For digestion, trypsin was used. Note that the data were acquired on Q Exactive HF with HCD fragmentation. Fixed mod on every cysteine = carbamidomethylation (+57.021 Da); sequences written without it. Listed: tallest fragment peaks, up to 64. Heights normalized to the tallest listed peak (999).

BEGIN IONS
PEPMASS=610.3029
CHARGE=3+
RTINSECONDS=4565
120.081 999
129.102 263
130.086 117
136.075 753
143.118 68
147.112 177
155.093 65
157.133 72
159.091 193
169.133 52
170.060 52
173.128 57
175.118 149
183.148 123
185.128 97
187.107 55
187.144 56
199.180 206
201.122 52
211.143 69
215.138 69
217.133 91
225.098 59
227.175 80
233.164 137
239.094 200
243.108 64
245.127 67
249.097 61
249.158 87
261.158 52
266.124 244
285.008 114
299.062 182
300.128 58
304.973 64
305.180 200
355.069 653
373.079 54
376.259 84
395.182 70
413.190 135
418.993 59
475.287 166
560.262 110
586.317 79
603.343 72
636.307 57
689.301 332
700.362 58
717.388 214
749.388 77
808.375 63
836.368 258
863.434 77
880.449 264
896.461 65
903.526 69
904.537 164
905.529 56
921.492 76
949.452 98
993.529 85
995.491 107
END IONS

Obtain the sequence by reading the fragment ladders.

The precursor is at m/z 610.3029, its charge is 3+, and its neutral mass is 1827.887 Da.

Start at 19.018 (water plus a proton) and follow the y series from the C-terminus:
y1 147.112: +128.094 = K
y3 305.180: +158.068 = tentatively A + S, or G + T, order unknown
y5 475.287: +170.107 = tentatively A + V, or G + L/I, order unknown
y6 603.343: +128.056 = Q
y7 717.388: +114.045 = N
y8 880.449: +163.061 = Y
y9 993.529: +113.080 = L/I
Last y ion to whole peptide (MH+): 835.37 = residues not identified by this step

b ladder (N-terminus first), start = proton (1.007):
b2 266.124: +265.117 = tentatively H + Q, order unknown
b3 413.190: +147.066 = F
b4 560.262: +147.072 = F
b5 689.301: +129.039 = E
b6 836.368: +147.067 = F
b7 949.452: +113.084 = L/I

Together the steps give <gap 265.117>FFEFLYNQ<gap 170.107><gap 158.068>K, with each open stretch written as its mass. Mass does not tell L from I, so L stands for either.

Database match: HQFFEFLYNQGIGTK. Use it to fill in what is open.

265.117 = HQ (calculated 265.117)
170.107 = GI (calculated 170.106)
158.068 = GT (calculated 158.069)
Its calculated mass is 1827.894 Da, and the precursor gives 1827.887.

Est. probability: 0.99
Peak assignments: immonium F at 120.081, immonium Y at 136.075, b5 at 689.301, y8 at 880.449, y1-H2O at 129.102, b6 at 836.368, b2 at 266.124, y7 at 717.388, y3 at 305.180, y1 at 147.112, y5 at 475.287, FL-CO internal at 233.164, b3 at 413.190, y1-NH3 at 130.086, b4 at 560.262, b7 at 949.452, y9 at 993.529, y6-NH3 at 586.317, y6 at 603.343, b3-H2O at 395.182, NQ internal at 243.108, a6 at 808.375, b2-NH3 at 249.097, NQG internal at 300.128, y7-NH3 at 700.362, y4-NH3^2 at 201.122, FL internal at 261.158